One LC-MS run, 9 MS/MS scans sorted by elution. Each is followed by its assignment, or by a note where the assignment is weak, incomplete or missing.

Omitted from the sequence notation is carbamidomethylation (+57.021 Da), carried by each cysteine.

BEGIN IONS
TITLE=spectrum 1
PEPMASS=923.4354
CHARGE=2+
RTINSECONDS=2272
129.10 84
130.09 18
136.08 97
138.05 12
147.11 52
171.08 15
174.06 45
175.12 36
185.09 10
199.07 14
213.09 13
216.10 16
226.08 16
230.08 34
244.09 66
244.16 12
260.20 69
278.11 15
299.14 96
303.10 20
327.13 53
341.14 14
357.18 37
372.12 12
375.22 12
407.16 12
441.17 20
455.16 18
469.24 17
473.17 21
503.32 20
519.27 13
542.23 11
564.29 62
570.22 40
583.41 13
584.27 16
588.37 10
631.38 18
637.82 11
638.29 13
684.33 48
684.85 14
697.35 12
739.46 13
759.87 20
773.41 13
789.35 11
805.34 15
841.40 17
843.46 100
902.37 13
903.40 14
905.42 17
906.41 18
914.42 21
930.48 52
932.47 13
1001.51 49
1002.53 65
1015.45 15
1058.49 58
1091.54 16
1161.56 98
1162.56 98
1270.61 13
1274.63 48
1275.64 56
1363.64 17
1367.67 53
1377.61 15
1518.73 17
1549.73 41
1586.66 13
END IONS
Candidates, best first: {"YYNELCASPDQKDLK picked at isotope +2": "confident, 99%"}
Matched intensity: 53%; Taxon: Nasonia vitripennis
What each peak is:
129.10,y1-H2O
130.09,y1-NH3
136.08,immonium Y
147.11,y1
260.20,y2
299.14,a2
327.13,b2
341.14,int. PDQ
357.18,int. NEL
375.22,y3
407.16,int. YNE
441.17,b3
469.24,int. PDQK
503.32,y4
542.23,a4
570.22,b4
584.27,int. PDQKD
631.38,y5
637.82,y11++
697.35,int. PDQKDL
843.46,y7
930.48,y8
1001.51,y9
1161.56,y10
1162.56,y10 iso1
1274.63,y11
1275.64,y11 iso1

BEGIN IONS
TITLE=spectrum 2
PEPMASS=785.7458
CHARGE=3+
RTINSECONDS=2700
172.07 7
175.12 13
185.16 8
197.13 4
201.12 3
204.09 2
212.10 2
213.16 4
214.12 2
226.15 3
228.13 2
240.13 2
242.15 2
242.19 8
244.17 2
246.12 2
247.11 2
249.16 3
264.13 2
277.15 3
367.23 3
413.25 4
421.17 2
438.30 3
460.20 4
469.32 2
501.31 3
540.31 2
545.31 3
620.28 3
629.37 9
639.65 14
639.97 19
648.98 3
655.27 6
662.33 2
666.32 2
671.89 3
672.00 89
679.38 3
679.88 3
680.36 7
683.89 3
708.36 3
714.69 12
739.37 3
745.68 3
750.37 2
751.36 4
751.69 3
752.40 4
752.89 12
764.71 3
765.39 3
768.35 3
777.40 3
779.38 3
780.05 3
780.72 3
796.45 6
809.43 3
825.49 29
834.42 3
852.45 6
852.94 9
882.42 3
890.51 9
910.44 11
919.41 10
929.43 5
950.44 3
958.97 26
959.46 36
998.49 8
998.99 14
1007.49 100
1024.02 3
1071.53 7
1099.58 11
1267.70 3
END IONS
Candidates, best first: {"VLKPPGGGSSDIFGAGGEVNSPRR picked at isotope +1": "fairly confident, 90%"}
Matched intensity: 56%
What each peak is:
172.07,int. GGG
175.12,y1
185.16,a2
212.10,int. PGG
213.16,b2
438.30,b4
672.00,y21+++
680.36,y13++
714.69,y22+++
910.44,y19++
950.44,y20-NH3++
958.97,y20++
959.46,y20++ iso1
998.49,y21-H2O++
998.99,y21-NH3++
1007.49,y21++
1071.53,y22++
1099.58,y11

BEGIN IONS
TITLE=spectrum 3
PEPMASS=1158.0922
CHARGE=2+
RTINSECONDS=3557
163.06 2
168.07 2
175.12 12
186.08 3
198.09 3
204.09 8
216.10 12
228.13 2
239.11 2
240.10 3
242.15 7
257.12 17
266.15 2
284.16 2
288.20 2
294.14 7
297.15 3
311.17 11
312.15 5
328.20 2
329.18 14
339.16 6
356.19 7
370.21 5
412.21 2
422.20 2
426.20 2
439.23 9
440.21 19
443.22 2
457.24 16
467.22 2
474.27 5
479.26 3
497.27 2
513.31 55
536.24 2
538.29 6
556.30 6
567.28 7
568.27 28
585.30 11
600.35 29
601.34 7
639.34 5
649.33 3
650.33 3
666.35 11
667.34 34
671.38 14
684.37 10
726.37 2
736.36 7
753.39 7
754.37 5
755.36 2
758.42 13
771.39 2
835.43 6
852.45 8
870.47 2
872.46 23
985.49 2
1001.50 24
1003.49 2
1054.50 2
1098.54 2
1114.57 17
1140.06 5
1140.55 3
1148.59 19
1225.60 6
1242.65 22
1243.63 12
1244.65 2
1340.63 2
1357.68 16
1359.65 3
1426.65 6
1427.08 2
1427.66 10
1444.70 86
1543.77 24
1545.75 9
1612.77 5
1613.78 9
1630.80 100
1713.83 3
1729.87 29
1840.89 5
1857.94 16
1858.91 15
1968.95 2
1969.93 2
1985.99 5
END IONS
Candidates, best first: {"QSIQQVSVSDQLENSASPQLR picked at isotope +1": "confident, 99%"}
Matched intensity: 80%
What each peak is:
175.12,y1
198.09,b2-H2O
216.10,b2
228.13,int. QV
242.15,int. IQ
257.12,int. QQ
288.20,y2
311.17,b3-H2O
312.15,b3-NH3
329.18,b3
356.19,int. QQV
370.21,int. IQQ
439.23,b4-H2O
440.21,b4-NH3
443.22,int. QQVS
457.24,b4
513.31,y4
567.28,b5-H2O
568.27,b5-NH3
585.30,b5
600.35,y5
666.35,b6-H2O
667.34,b6-NH3
671.38,y6
684.37,b6
753.39,b7-H2O
754.37,b7-NH3
758.42,y7
771.39,b7
852.45,b8-H2O
870.47,b8
872.46,y8
1001.50,y9
1114.57,y10
1148.59,prec-H2O++
1225.60,y11-NH3
1242.65,y11
1357.68,y12
1427.66,y13-NH3
1444.70,y13
1543.77,y14
1613.78,y15-NH3
1630.80,y15
1729.87,y16
1840.89,y17-NH3
1968.95,y18-NH3
1985.99,y18

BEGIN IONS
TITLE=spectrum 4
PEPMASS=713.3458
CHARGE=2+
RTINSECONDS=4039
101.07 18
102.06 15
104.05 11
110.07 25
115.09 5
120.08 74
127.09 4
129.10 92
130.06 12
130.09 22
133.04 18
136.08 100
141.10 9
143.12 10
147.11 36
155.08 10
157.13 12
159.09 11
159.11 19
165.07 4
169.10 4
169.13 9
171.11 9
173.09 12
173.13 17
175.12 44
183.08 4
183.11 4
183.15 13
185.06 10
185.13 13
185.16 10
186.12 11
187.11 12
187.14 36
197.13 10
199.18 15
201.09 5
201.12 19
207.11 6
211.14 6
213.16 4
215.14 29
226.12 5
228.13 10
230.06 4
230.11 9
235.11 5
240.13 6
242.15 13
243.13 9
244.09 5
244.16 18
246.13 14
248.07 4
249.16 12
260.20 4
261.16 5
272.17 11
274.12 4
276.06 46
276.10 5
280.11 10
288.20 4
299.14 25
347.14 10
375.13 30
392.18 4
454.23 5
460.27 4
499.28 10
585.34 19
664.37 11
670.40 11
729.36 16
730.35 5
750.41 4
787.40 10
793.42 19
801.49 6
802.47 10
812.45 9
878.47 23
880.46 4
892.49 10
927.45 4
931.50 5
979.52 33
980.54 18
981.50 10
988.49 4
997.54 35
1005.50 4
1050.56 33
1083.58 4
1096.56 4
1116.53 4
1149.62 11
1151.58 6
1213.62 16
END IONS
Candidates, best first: {"CDVASVEFASALR picked at isotope +1": "confident, 99%"}
Matched intensity: 26%
What each peak is:
102.06,immonium E
120.08,immonium F
133.04,a1
175.12,y1
230.11,int. ASA
248.07,a2
276.06,b2
288.20,y2
347.14,a3
375.13,b3
664.37,y6
793.42,y7
892.49,y8
979.52,y9
1050.56,y10
1149.62,y11

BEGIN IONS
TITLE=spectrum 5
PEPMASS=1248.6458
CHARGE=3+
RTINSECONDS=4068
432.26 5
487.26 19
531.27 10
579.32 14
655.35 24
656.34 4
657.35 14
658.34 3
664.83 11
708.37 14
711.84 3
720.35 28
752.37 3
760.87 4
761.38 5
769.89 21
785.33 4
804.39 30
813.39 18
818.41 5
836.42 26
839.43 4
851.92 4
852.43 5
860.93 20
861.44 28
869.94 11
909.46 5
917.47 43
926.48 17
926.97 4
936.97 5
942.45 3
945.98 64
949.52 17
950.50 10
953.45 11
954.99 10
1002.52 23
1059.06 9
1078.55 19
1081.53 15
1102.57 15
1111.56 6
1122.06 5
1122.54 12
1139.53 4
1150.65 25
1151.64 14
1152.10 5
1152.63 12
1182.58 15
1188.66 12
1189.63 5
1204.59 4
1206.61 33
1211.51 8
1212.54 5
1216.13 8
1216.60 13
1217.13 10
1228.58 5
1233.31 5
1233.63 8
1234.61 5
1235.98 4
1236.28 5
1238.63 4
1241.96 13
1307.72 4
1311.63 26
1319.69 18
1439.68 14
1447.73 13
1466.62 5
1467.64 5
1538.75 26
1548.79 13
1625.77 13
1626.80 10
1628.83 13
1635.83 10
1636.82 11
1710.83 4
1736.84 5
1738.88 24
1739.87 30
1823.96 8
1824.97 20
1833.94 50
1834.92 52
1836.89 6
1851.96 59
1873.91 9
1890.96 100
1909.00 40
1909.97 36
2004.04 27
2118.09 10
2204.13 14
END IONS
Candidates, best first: {"TAASRPAPSNQTEQVSLLGPTSTQIQEIQEFREK picked at isotope +2": "confident, 99%"}
Matched intensity: 77%
What each peak is:
432.26,y3
487.26,b5
531.27,y8-NH3++
579.32,y4
655.35,b7
708.37,y5
711.84,b14-NH3++
720.35,b14++
760.87,b15-H2O++
761.38,b15-NH3++
769.89,b15++
804.39,b16-H2O++
813.39,b16++
818.41,y13++
836.42,y6
839.43,b9
860.93,b17-H2O++
861.44,b17-NH3++
869.94,b17++
917.47,y15++
926.48,b18++
936.97,y16-H2O++
945.98,y16++
949.52,y7
954.99,b19++
1002.52,y17++
1059.06,y18++
1078.55,y8
1081.53,b11
1102.57,y19++
1152.10,y20++
1182.58,b12
1206.61,y9
1216.13,y21++
1241.96,prec-H2O+++
1311.63,b13
1319.69,y10
1439.68,b14
1447.73,y11
1538.75,b15
1548.79,y12
1625.77,b16
1635.83,y13
1636.82,y13 iso1
1738.88,b17
1739.87,b17 iso1
1823.96,a18
1824.97,a18 iso1
1833.94,y15
1834.92,b18-NH3
1851.96,b18
1873.91,y16-NH3
1890.96,y16
1909.00,b19
2004.04,y17
2204.13,y19

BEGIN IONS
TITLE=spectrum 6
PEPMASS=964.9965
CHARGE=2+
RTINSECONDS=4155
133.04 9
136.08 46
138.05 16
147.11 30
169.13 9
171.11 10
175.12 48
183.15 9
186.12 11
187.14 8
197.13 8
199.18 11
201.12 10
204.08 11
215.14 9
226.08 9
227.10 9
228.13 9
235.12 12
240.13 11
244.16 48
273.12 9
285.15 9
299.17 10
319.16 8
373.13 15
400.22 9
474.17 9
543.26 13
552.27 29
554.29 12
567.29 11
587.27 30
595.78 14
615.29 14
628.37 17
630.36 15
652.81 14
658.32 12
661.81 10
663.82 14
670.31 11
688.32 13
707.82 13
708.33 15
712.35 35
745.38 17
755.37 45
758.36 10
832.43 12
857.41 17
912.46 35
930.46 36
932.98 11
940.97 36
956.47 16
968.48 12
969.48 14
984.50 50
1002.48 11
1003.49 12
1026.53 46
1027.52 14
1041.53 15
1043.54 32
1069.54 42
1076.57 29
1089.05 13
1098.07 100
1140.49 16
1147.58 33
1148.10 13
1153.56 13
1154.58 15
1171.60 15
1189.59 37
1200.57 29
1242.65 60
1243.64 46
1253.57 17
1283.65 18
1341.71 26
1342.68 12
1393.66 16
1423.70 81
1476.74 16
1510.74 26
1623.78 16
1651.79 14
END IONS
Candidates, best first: {"LTDEQVAQLSDHLSFPK picked at isotope +1": "confident, 99%"}
Matched intensity: 26%; Taxon: Nasonia vitripennis
What each peak is:
147.11,y1
187.14,a2
197.13,b2-H2O
215.14,b2
244.16,y2
299.17,int. QVA
373.13,int. DEQ
400.22,int. AQLS
587.27,b5
857.41,y15++
912.46,y8-H2O
930.46,y8
1026.53,y9-NH3
1043.54,y9
1154.58,y10-NH3
1171.60,y10
1200.57,b11
1242.65,y11
1341.71,y12

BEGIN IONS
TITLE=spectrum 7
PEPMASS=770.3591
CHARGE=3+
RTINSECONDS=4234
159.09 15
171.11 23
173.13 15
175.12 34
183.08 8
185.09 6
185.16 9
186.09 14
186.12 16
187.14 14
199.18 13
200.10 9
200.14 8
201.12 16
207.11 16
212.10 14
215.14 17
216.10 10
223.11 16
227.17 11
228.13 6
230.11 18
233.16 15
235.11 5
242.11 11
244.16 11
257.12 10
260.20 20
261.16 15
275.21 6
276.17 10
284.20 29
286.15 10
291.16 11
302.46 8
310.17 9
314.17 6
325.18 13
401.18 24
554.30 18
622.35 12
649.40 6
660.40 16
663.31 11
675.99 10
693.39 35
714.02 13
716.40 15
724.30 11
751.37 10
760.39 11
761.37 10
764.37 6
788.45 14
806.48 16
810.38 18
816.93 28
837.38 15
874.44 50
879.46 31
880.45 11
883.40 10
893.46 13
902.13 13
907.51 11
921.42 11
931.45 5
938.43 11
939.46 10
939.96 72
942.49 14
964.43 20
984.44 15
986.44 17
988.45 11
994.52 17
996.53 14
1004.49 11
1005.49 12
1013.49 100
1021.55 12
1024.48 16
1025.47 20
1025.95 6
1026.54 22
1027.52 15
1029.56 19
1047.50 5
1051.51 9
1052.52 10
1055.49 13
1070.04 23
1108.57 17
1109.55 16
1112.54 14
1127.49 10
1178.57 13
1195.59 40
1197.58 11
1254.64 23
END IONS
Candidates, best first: {"AQGMGVHTPEEVLQFGCADLK plus a sodium ion in place of a proton (+21.982 Da), site not determined": "tentative, 40%", "another sequence or form": "tentative, 60%"}
What each peak is:
183.08,b2-NH3
200.10,b2
257.12,b3
260.20,y2
663.31,y6
764.37,y13++
810.38,y7
883.40,y15++
921.42,y8-NH3
938.43,y8
1051.51,y9
1055.49,y19++

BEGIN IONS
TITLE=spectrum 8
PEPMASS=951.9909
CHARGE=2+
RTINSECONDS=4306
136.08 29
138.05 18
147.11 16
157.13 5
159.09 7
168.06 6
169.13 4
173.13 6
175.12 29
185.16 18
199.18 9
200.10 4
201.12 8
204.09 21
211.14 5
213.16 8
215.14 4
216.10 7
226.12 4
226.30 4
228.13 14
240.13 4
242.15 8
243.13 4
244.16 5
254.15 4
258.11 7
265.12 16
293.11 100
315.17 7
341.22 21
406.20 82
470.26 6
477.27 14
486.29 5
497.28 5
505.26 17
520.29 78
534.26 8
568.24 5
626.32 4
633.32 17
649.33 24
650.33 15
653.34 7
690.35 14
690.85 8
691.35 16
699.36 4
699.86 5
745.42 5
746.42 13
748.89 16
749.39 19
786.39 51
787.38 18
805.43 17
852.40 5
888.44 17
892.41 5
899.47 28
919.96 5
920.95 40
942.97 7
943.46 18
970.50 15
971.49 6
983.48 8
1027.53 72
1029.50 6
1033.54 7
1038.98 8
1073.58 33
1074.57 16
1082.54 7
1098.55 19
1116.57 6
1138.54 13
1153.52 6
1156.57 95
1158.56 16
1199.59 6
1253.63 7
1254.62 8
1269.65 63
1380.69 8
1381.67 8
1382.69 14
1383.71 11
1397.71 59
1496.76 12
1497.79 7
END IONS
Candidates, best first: {"YELVQIEGAIHEPTFR picked at isotope +1": "confident, 99%"}
Matched intensity: 70%
What each peak is:
136.08,immonium Y
175.12,y1
185.16,int. LV-CO
213.16,int. LV
215.14,int. EL-CO
228.13,int. VQ
242.15,int. QI
243.13,int. EL
258.11,int. EGA
265.12,a2
293.11,b2
341.22,int. LVQ
406.20,b3
470.26,int. ELVQ
477.27,a4
505.26,b4
520.29,y4
626.32,y11-H2O++
633.32,b5
649.33,y5
690.35,y12-H2O++
690.85,y12-NH3++
691.35,y12-NH3++ iso1
699.36,y12++
699.86,y12++ iso1
746.42,b6
748.89,y13++
749.39,y13++ iso1
786.39,y6
805.43,y14++
899.47,y7
942.97,prec-NH3++
970.50,y8
1027.53,y9
1116.57,b10
1138.54,y10-H2O
1156.57,y10
1253.63,b11
1254.62,b11 iso1
1269.65,y11
1380.69,y12-NH3
1382.69,b12
1397.71,y12
1496.76,y13

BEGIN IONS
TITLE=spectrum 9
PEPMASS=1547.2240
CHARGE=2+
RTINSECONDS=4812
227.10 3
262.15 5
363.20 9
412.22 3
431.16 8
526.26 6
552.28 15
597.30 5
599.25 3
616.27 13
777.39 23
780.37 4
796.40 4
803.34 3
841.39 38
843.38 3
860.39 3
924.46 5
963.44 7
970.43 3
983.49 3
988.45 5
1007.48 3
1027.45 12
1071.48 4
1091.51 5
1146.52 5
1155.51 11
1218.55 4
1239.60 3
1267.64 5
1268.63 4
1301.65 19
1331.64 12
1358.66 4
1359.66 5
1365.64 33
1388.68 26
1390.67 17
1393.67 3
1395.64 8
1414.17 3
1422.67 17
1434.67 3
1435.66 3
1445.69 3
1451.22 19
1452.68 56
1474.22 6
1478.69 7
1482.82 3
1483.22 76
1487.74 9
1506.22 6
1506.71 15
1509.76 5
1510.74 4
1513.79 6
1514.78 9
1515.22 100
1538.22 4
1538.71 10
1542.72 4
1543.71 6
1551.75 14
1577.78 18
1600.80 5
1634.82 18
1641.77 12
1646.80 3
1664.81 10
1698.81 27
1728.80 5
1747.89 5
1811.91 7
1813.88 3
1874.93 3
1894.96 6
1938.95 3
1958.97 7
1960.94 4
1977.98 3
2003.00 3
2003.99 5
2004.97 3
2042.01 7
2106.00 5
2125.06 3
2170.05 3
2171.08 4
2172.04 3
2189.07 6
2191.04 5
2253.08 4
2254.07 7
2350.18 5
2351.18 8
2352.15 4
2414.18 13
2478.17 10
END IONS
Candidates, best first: {"GKPEGMPFQM[Dioxidation]FIFVSPIQGEPM[Oxidation]AYTSR": "tentative, 50%", "GKPEGM[Dioxidation]PFQMFIFVSPIQGEPM[Oxidation]AYTSR": "doubtful, 35%"}
Same sequence; the site is what is uncertain.
Taxon: Nasonia vitripennis
What each peak is (top candidate):
262.15,y2
363.20,y3
412.22,b4
431.16,int. GEPM[Oxidation]
526.26,y4
597.30,y5
777.39,y7-CH4SO
841.39,y7
970.43,y8
1027.45,y9
1091.51,y10-CH4SO
1155.51,y10
1301.65,y12-CH4SO
1365.64,y12
1388.68,y13-CH4SO
1395.64,b12
1434.67,y13-H2O
1435.66,y13-NH3
1445.69,y25-H2O++
1452.68,y13
1487.74,y14-CH4SO
1515.22,prec-CH4SO++
1538.22,prec-H2O++
1538.71,prec-NH3++
1542.72,b13
1551.75,y14
1634.82,y15-CH4SO
1641.77,b14
1698.81,y15
1728.80,b15
1811.91,y16
1894.96,y17-CH4SO
1938.95,b17
1958.97,y17
2106.00,b19-H2O
2253.08,b20
2254.07,b20 iso1

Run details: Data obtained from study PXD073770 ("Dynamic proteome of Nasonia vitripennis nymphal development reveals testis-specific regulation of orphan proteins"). The sample comes from Nasonia vitripennis. enzyme=trypsin. Mass spectrometer: Q Exactive HF.